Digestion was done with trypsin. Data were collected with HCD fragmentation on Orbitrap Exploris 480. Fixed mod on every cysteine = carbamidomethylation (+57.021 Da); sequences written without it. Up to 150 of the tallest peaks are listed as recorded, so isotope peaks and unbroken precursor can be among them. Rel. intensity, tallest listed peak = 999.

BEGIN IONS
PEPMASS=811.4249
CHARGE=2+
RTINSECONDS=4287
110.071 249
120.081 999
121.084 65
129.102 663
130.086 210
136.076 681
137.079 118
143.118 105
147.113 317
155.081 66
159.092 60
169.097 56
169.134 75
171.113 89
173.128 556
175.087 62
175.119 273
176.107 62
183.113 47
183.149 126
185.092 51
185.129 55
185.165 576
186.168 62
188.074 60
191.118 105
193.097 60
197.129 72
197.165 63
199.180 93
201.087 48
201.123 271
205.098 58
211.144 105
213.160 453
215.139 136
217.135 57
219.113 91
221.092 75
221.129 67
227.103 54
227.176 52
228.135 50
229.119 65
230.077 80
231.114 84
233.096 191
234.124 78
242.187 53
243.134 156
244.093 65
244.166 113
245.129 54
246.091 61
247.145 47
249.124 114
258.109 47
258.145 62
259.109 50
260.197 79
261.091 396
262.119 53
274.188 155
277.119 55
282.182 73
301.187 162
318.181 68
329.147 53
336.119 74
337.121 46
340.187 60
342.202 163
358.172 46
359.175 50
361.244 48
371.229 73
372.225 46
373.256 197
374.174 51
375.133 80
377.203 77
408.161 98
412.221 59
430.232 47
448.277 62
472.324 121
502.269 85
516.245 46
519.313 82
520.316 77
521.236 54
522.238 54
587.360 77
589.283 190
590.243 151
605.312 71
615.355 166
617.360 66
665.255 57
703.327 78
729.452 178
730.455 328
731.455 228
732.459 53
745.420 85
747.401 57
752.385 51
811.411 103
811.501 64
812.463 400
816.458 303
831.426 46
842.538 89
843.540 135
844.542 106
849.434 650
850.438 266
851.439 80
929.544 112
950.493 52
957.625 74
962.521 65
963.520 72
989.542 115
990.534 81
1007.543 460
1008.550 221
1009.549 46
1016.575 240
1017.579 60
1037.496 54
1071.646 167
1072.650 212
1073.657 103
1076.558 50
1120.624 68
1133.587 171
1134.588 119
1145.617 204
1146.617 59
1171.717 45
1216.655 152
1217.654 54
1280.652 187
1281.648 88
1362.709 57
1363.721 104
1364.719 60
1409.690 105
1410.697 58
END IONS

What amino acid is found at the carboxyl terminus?
Residue: lysine (K).

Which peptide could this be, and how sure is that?
- VLEFGNLPFSEEIK: 99%

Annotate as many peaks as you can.
imm(F) = 120.08, imm(F)+i = 121.08, y1-18 = 129.10, y1-17 = 130.09, y1 = 147.11, a2 = 185.17, a2+i = 186.17, b2 = 213.16, y2-18 = 242.19, y2 = 260.20, b3 = 342.20, y3-18 = 371.23, internal PFSEE = 590.24, y5 = 605.31, internal PFSEEI = 703.33, y6 = 752.39, y7-18 = 831.43, y7 = 849.43, y7+i = 850.44, y7+2i = 851.44, y8 = 962.52, y8+i = 963.52, y9 = 1076.56, y10 = 1133.59, y10+i = 1134.59, y11 = 1280.65, y11+i = 1281.65, y12 = 1409.69, y12+i = 1410.70
Likely also present: YGDGGVDILPIASLTK (2+, m/z 809.94): b2 = 221.09, b3 = 336.12, y3 = 361.24, y4 = 448.28, y5 = 519.31, y7 = 729.45, y8 = 842.54